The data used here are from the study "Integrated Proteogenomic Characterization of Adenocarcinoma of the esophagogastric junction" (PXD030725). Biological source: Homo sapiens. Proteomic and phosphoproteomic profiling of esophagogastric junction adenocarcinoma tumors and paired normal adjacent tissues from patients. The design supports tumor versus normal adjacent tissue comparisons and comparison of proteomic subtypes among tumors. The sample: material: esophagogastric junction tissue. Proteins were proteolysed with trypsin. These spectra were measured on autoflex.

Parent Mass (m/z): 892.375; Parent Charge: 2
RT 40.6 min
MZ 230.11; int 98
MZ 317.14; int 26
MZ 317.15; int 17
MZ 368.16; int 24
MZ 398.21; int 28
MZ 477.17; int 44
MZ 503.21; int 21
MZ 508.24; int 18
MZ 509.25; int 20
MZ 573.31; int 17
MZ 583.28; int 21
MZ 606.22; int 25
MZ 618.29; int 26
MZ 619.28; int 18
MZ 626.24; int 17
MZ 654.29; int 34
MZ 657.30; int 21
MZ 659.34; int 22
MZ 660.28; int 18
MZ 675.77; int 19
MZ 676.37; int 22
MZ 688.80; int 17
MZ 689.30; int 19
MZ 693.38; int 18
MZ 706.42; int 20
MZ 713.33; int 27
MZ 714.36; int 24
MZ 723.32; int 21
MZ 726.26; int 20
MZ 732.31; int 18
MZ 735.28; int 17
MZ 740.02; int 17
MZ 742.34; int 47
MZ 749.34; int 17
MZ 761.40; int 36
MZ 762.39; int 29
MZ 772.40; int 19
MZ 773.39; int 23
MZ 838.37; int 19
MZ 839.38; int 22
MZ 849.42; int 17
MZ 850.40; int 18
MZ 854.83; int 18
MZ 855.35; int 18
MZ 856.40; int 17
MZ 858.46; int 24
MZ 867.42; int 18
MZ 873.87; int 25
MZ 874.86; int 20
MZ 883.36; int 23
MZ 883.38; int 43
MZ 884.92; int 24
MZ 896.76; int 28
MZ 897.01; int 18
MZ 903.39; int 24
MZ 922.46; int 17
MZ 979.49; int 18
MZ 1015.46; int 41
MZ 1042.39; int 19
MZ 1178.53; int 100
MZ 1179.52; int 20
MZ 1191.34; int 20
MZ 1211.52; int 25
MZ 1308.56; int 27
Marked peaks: 230.11: y2+; 317.14: y3+; 398.21: b3+; 477.17: y4+; 508.24: b8++; 509.25: b4-NH3+; 606.22: y5+; 654.29: b10++; 742.34: b6+; 883.36: precursor-H2O++; 1015.46: b8+; 1042.39: y8+; 1178.53: b9+
Best hit: HFIQDTC[Carbamidomethyl]LYEC[Carbamidomethyl]SPN
Posterior probability: 0.99
PTMs: carbamidomethylation on C7 and carbamidomethylation on C11 | Chemical formula: C76H110N20O26S2 | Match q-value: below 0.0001 | Peptide ends: one end was not made by the enzyme